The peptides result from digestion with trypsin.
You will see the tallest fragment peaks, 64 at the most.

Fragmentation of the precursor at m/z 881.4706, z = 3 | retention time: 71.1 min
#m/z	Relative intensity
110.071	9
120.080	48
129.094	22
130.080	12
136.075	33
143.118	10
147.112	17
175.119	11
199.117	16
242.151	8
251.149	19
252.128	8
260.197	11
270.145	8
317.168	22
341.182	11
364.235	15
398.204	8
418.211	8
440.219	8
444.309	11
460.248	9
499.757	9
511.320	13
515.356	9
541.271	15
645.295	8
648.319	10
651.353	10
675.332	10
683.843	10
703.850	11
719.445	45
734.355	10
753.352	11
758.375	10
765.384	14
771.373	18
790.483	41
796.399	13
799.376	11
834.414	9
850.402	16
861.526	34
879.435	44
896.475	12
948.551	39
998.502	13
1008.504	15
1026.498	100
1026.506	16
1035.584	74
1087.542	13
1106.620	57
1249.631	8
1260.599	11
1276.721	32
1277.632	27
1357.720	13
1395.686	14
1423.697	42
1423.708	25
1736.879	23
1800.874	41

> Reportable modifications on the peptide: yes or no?
The answer is no.

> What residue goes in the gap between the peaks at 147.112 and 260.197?
The step is 113.085; leucine or isoleucine (L/I) has residue mass 113.084 and matches it.

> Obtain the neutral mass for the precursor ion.
Applying (m/z − 1.00728) × 3 yields 2641.390 Da.

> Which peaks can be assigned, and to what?
147.11,y1 +K
260.20,y2 +I
515.36,y5 +AAL
719.45,y7 +GF
790.48,y8 +A
861.53,y9 +A
948.55,y10 +S
1035.58,y11 +S
1106.62,y12 +A
1276.72,y14 +GL
251.15,b2 +LH
364.24,b3 +I
651.35,b6 +ASE
765.38,b7 +N
879.44,b8 +N
440.22,b8++
1026.50,b9 +F
648.32,b12++ +PTA
683.84,b13++ +A
1423.70,b14 +G
317.17,b6-H2O++
1008.50,b9-H2O
1277.63,b12-H2O
675.33,b13-NH3++
998.50,a9
242.15,int AGL
270.15,int PTA
341.18,int PTAA
398.20,int PTAAG
110.07,imm H
120.08,imm F

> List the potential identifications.
LHIASENNFPTAAGLASSAAGFAALIK, 99%

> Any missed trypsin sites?
None.

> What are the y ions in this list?
y1, y2, y5, y7, y8, y9, y10, y11, y12 and y14.

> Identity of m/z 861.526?
m/z 861.526, ion y9, the last 9 residues (AAGFAALIK), charge 1+.

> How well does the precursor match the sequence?
Theoretical m/z 881.4694; mass error +1.4 ppm.